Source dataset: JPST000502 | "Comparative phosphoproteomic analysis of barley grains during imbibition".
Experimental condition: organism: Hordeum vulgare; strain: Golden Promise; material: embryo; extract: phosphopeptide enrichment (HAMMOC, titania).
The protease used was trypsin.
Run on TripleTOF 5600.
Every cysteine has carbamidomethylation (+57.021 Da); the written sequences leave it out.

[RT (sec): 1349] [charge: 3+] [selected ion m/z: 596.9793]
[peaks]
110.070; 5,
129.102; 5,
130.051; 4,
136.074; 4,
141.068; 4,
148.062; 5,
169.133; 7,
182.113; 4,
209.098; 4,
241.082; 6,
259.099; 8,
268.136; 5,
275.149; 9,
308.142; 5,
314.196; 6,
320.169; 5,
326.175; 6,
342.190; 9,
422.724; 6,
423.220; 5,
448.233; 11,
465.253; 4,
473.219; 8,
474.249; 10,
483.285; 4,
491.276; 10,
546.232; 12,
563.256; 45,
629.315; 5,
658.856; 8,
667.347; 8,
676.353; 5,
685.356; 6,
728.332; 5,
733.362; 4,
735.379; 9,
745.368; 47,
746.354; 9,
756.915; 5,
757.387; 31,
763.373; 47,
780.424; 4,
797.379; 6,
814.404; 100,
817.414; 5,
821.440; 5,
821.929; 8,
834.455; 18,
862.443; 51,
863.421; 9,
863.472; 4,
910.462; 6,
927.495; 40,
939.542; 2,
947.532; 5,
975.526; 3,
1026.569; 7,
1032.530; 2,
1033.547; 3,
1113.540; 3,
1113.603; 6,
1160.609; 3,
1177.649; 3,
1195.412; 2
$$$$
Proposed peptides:
1. RYQDISVLGQRPVEE (99%)
Modified residues: none | Monoisotopic mass: 1787.9166 Da | Intensity explained: 73% | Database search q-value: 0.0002
Annotation:
130.051  y1-18
136.074  immonium Y
148.062  y1
320.169  b2
342.190  internal-GQR
422.724  b7-18(2+)
448.233  b3
473.219  y4
546.232  b4-17
563.256  b4
629.315  y5
658.856  b11(2+)
676.353  b5
735.379  y13(2+)
745.368  b6-18
746.354  b6-17
756.915  b13(2+)
757.387  y6
763.373  b6
797.379  y7-17
814.404  y7
821.440  b14(2+)
862.443  b7
910.462  y8-17
927.495  y8
947.532  a8
975.526  b8
1026.569  y9
1032.530  b9
1113.603  y10
1160.609  b10